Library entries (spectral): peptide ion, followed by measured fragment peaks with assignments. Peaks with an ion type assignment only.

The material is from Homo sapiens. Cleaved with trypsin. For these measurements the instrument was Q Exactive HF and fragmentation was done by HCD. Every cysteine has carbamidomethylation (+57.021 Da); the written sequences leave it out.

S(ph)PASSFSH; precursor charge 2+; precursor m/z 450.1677
[
110.072,24 "imm. H"
120.081,7 "imm. F"
141.103,7 "internal PA-CO"
156.077,48 "y1"
167.082,27 "b2-H3PO4"
169.097,7 "internal PA"
225.098,9 "y2-H2O"
238.119,100 "b3-H3PO4"
243.109,19 "y2"
366.670,7 "y7^2"
390.177,8 "y3"
401.180,16 "precursor-H3PO4^2"
477.209,9 "y4"
546.231,7 "y5-H2O"
564.242,55 "y5"
635.279,14 "y6"
732.333,7 "y7"
]
Chance of being right: 99%

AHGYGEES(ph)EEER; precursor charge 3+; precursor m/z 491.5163
[
110.072,19 "imm. H"
136.076,23 "imm. Y"
175.119,48 "y1"
181.108,31 "a2"
187.072,16 "internal GE"
193.097,43 "internal GY-CO"
209.104,100 "b2"
221.092,14 "internal GY"
266.125,21 "b3"
304.162,52 "y2"
316.138,11 "y5-H3PO4^2"
415.193,18 "y3-H2O"
433.204,70 "y3"
458.857,59 "precursor-H3PO4^3"
486.210,47 "b5"
544.236,19 "y4-H2O"
562.247,18 "y4"
587.257,10 "a6"
615.253,52 "b6"
631.269,40 "y5-H3PO4"
760.312,43 "y6-H3PO4"
946.378,20 "y8-H3PO4"
]
Chance of being right: 99%

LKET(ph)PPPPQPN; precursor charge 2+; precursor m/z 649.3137
[
133.061,5 "y1"
212.103,1 "y2-H2O"
213.087,8 "y2-NH3"
226.119,3 "internal PQ"
230.114,100 "y2"
242.186,2 "b2"
323.171,2 "internal PPQ"
373.216,5 "b7-H3PO4^2"
373.677,2 "b6^2"
420.224,2 "internal PPPQ"
421.742,2 "b8-H3PO4^2"
422.204,4 "b7^2"
438.199,2 "y4-NH3"
454.266,4 "b4-H3PO4"
485.772,3 "b9-H3PO4^2"
517.277,13 "internal PPPPQ"
551.319,1 "b5-H3PO4"
552.244,1 "b4"
552.278,3 "y5"
600.329,2 "precursor-H3PO4^2"
729.357,1 "y7-NH3"
745.425,4 "b7-H3PO4"
746.347,2 "b6"
746.385,4 "y7"
843.403,1 "b7"
970.536,27 "b9-H3PO4"
1040.518,3 "a9"
1068.513,34 "b9"
]
Chance of being right: 99%

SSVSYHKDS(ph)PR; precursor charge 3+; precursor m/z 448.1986
[
110.072,17 "imm. H"
136.076,6 "imm. Y"
147.077,52 "a2"
159.113,15 "internal SV-CO"
175.072,32 "b2"
175.119,11 "y1"
187.108,9 "internal SV"
256.130,14 "b3-H2O"
266.162,7 "internal HK"
272.172,100 "y2"
361.190,8 "y6-H3PO4^2"
388.162,8 "internal SYH"
390.176,5 "y9^3"
410.180,21 "y6^2"
442.194,6 "precursor-H2O^3"
456.220,7 "y4-H3PO4"
486.239,33 "y8-H3PO4^2"
487.223,7 "b9-H3PO4^2"
491.711,9 "y7^2"
535.227,44 "y8^2"
535.773,34 "y9-H3PO4^2"
579.289,23 "y10-H3PO4^2"
584.316,10 "y5-H3PO4"
584.762,39 "y9^2"
628.278,22 "y10^2"
682.292,12 "y5"
721.375,6 "y6-H3PO4"
819.351,6 "y6"
]
Chance of being right: 99%

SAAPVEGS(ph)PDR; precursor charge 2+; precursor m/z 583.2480
[
112.087,7 "imm. R-NH3"
131.082,19 "a2"
159.077,44 "b2"
175.119,16 "y1"
230.114,16 "b3"
326.171,8 "internal PVE"
387.199,18 "y3"
419.706,32 "y8-H3PO4^2"
455.226,8 "y9-H3PO4^2"
468.695,100 "y8^2"
504.213,15 "y9^2"
513.242,10 "y5-H3PO4"
611.219,11 "y5"
642.285,14 "y6-H3PO4"
722.249,9 "y6-H2O"
740.261,20 "y6"
741.352,7 "y7-H3PO4"
778.372,12 "b9-H3PO4"
838.406,28 "y8-H3PO4"
839.329,15 "y7"
936.384,28 "y8"
]
Chance of being right: 99%